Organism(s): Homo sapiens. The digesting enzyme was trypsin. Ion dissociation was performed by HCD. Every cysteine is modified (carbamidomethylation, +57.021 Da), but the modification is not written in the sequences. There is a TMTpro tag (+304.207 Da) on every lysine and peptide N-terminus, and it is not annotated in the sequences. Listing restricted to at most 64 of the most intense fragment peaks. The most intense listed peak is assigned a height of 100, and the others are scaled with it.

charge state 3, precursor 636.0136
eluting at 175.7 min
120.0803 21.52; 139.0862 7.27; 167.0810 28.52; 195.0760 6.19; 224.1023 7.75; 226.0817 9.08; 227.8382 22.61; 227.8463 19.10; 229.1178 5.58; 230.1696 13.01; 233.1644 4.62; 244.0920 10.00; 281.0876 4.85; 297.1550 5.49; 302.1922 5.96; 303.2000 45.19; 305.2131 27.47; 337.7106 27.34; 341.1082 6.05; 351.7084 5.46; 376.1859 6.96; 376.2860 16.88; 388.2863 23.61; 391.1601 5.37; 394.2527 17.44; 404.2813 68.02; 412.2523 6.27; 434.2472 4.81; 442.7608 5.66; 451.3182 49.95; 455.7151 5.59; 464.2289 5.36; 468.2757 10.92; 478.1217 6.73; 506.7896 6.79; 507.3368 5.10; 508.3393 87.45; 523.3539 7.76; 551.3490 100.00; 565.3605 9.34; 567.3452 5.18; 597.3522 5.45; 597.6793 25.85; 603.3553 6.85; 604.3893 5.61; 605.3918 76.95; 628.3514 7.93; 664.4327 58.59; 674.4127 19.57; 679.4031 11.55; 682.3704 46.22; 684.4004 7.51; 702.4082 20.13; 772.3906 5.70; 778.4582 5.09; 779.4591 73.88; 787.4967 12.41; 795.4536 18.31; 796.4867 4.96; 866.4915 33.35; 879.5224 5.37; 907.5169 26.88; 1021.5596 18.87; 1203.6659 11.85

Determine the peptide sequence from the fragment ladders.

For the precursor at m/z 636.0136 in charge state 3+, the neutral mass is 1905.019 Da.

y ions in order from the C-terminus, measured from water plus a proton (19.018):
y1 451.3182: +432.3004 = K(+304.21)
y2 508.3393: +57.0211 = G
y3 605.3918: +97.0525 = P
y4 772.3906: +166.9988 = S(+79.97)
From the last y ion to the whole peptide (MH+): 1133.64 = residues left unassigned

b series from the N-terminal end, starting value H+ (1.007):
b1 404.2813: +403.2740 = V with the terminal +304.21
b2 551.3490: +147.0677 = F
b3 664.4327: +113.0837 = L/I
b4 779.4591: +115.0264 = D
b5 907.5169: +128.0578 = Q
b6 1021.5596: +114.0427 = N

b 1021.5596 plus y 772.3906 differs from the neutral mass plus two protons by 113.08 = L/I

The matched peptide is VFIDQNLS(ph)PGK, calculated mass 1905.026 Da. The mass differences alone cannot distinguish L from I.

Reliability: 99%
Matched peaks:
120.0803,imm F
229.1178,internal ID
244.0920,internal DQ
281.0876,internal LS(ph)
303.2000,y3^2
305.2131,cleaved tag
337.7106,y4-98^2
376.1859,internal FID
376.2860,a1
394.2527,y5-98^2
404.2813,b1
451.3182,y1
508.3393,y2
523.3539,a2
551.3490,b2
603.3553,p-98^3
605.3918,y3
664.4327,b3
674.4127,y4-98
772.3906,y4
779.4591,b4
787.4967,y5-98
879.5224,a5
907.5169,b5
1021.5596,b6
1203.6659,b8-98